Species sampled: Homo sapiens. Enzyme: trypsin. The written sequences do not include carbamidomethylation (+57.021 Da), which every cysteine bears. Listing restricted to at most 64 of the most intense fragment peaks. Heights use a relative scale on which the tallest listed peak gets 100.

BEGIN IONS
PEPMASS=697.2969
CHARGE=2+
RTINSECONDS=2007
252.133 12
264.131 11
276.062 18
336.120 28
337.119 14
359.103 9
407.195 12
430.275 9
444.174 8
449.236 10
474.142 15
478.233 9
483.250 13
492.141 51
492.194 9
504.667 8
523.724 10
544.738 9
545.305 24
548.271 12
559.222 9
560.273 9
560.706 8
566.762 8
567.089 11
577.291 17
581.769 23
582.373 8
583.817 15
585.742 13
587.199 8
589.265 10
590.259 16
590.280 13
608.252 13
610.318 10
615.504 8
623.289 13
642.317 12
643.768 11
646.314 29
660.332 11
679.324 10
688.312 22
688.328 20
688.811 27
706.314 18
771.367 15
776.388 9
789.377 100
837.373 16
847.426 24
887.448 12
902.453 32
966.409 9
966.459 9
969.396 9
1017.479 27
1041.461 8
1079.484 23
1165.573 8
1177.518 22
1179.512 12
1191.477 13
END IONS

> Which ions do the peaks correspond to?
789.377,y7
492.141,b4
902.453,y8
1017.479,y9
545.305,y5
1177.518,y10
771.367,y7-18
608.252,b10-18^2
642.317,y6-18
643.768,b11-18^2
660.332,y6
589.265,y10^2
359.103,b3-18
430.275,y4
560.706,b9^2

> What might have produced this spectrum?
TDCDIEDDRLAA (99%)

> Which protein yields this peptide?
Acetyl-CoA carboxylase 1 (ACACA, Q13085), residues 1295 to 1306.

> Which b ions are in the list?
b4 and b9.

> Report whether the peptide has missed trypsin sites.
Count: 1. Location: after R9.

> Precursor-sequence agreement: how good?
The mass error is -2.5 ppm, as the calculated m/z is 697.2986.